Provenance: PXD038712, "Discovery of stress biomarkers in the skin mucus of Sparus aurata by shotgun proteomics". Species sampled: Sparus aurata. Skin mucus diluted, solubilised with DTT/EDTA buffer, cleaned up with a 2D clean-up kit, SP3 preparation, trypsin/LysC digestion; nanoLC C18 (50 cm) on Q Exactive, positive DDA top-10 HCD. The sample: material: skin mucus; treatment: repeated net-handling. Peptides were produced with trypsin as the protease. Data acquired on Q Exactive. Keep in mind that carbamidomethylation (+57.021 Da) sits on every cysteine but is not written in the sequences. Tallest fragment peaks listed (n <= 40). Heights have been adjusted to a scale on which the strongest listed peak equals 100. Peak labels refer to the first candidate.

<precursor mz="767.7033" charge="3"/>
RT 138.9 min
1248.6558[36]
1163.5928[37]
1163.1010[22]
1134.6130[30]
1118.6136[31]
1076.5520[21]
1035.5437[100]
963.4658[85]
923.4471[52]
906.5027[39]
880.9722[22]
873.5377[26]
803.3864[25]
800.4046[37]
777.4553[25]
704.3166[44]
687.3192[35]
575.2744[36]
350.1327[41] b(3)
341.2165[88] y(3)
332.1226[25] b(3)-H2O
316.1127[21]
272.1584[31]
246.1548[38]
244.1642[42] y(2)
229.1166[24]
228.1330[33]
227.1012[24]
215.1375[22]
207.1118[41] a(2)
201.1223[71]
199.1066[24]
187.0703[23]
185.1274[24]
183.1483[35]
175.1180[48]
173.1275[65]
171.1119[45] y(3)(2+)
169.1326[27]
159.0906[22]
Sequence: FSDLFSLAEEYEDSQAKPPK
Match confidence: weak, 60%
Alternatives: something else [weak, 40%]
Neutral mass: 2300.088 Da
Probably mixed in: GLTPTGTLPLGVLSGGRPSLESATVEAEEAR, charge 4, m/z 767.16; its peaks: y(1) 175.1180, y(2) 246.1548, b(3) 272.1584, y(5) 575.2744, y(6) 704.3166, y(7) 803.3864